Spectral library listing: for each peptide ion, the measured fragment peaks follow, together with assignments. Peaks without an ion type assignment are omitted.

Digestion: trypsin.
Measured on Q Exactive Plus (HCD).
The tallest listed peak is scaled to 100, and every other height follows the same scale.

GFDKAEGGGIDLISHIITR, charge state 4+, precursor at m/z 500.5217
1067.61 9 y9
839.51 15 y7
819.36 7 b9
726.43 47 y6
639.40 19 y5
534.31 21 y9^2
502.34 21 y4
485.31 10 y4-NH3
476.80 8 y8^2
420.26 10 y7^2
389.25 14 y3
363.72 11 y6^2
338.18 8 internal ISH
320.20 19 y5^2
244.13 9 internal DK
229.12 25 internal ID
228.13 8 internal GGI
225.10 11 internal SH
205.10 10 b2
201.12 49 internal IS
177.10 76 a2
175.12 17 y1
120.08 100 imm. F
110.07 17 imm. H
102.05 8 imm. E
Estimated probability: 99%

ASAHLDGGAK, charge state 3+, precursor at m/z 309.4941
560.30 12 y6
447.22 8 y5
349.18 12 y7^2
332.19 12 y4
296.13 11 internal SAH
278.12 7 internal SAH-H2O
218.15 5 y2
159.08 6 b2
147.11 79 y1
131.08 16 a2
130.09 55 y1-NH3
129.10 100 y1-H2O
110.07 62 imm. H
101.11 5 imm. K
Estimated probability: 99%

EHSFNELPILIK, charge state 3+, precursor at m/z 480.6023
744.29 36 b6
726.28 23 b6-H2O
615.25 22 b5
597.24 16 b5-H2O
583.42 80 y5
483.20 15 b4-H2O
373.28 29 y3
354.14 18 b3
336.13 22 b3-H2O
324.23 94 internal LPI
292.21 24 y5^2
267.11 47 b2
260.20 27 y2
249.10 28 b2-H2O
227.18 17 internal IL
211.14 100 internal LP
199.18 20 internal IL-CO
183.15 60 internal LP-CO
147.11 52 y1
130.09 20 y1-NH3
129.10 55 y1-H2O
120.08 87 imm. F
110.07 54 imm. H
102.05 35 a1
Estimated probability: 99%